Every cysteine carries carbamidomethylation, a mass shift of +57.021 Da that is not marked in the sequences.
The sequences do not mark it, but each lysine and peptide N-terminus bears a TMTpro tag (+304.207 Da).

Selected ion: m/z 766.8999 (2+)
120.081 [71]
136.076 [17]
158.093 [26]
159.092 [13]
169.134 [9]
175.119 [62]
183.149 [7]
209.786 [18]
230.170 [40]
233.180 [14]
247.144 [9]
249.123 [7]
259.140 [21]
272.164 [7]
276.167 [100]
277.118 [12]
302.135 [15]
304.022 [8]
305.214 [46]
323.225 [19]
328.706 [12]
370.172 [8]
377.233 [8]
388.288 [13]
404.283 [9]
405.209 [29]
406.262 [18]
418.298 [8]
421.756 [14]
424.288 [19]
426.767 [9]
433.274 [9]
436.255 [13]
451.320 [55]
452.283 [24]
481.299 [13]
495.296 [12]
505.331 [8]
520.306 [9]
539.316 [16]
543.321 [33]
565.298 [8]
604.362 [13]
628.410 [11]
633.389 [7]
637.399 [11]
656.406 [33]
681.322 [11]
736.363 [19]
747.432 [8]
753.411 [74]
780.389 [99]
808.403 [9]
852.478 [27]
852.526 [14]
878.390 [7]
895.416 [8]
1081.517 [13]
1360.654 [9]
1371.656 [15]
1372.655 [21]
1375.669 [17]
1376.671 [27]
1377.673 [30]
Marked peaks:
120.081	Imm-F
158.093	y1-NH3
175.119	y1
247.144	int. VF
249.123	int. FE-CO
259.140	y2-NH3
276.167	y2
277.118	int. FE
302.135	int. SVD
305.214	tag ion
405.209	y3
424.288	a1
452.283	b1
539.316	b2
681.322	y5
753.411	b4
780.389	y6
852.478	b5
878.390	y7-NH3
895.416	y7
1081.517	y9
First choice: FSVDVFEETR
Confidence in the match: 99%
Modifications: only the fixed ones
Chemical formula: C63[13C]7H106N14[15N]2O22
Monoisotopic mass: 1531.7843 Da
Backbone bonds with an ion: 8 of 9
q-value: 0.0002
Organism: Rattus norvegicus
Measured neutral mass: 1531.785 Da
Order taken from the database: F6-E7

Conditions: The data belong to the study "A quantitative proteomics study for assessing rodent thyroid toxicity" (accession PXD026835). Derived from Rattus norvegicus. Sample details: strain: Wistar (RjHan:WI), male; material: liver; fraction: 1. Digestion was done with trypsin. Instrument: Q Exactive HF; fragmentation: HCD.